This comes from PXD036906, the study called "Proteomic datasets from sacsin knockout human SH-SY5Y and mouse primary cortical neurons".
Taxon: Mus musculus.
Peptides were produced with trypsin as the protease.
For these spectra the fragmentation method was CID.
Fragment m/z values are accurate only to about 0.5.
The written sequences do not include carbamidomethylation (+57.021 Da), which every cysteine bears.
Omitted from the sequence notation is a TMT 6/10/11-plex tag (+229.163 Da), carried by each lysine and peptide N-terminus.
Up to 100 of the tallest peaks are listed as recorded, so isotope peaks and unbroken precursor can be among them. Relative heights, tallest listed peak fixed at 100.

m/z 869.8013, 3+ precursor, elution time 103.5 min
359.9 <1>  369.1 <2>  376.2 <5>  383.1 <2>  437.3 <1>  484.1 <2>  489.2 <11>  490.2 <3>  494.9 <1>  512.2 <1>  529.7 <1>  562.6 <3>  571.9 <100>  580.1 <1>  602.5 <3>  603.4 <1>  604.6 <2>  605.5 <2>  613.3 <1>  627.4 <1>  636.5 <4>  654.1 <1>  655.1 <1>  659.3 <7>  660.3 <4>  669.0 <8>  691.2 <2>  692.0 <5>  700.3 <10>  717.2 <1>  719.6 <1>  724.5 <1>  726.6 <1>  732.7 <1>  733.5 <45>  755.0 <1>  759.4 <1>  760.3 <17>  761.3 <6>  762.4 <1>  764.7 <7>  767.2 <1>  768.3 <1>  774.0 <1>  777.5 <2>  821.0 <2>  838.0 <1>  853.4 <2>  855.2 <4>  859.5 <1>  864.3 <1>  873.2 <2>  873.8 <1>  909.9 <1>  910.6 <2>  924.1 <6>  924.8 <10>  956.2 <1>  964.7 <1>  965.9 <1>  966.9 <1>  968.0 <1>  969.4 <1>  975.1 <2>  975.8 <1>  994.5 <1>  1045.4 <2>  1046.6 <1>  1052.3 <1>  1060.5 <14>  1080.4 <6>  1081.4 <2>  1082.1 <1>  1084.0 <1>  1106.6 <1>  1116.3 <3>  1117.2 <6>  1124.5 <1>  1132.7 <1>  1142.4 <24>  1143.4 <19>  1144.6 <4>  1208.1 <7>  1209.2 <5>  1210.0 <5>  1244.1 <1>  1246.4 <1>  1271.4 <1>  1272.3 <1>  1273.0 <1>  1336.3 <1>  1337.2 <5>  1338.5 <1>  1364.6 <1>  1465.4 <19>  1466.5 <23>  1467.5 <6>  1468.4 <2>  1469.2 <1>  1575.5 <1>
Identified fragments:
ion	m/z
y1	376.2
y2	489.2
y2 M+1	490.2
y9 2+	571.9
y10 2+	636.5
y4	659.3
y11-H2O 2+	691.2
y11 2+	700.3
b9 2+	733.5
y5	760.3
y5 M+1	761.3
b13 2+	924.8
y8	1045.4
y8 M+1	1046.6
b16 2+	1060.5
b6	1080.4
b6 M+1	1081.4
y9	1142.4
y9 M+1	1143.4
b9	1465.4
Top candidate: LWYCDLQQEPN[Deamidated]GITGILK
Chance of being right: 95%
PTMs: deamidation on N11
Calculated monoisotopic mass: 2606.3820 Da
Matched intensity: 64%
Species: Mus musculus
Residues whose order the peaks leave open: L1-L6, N11-I13, G15-I16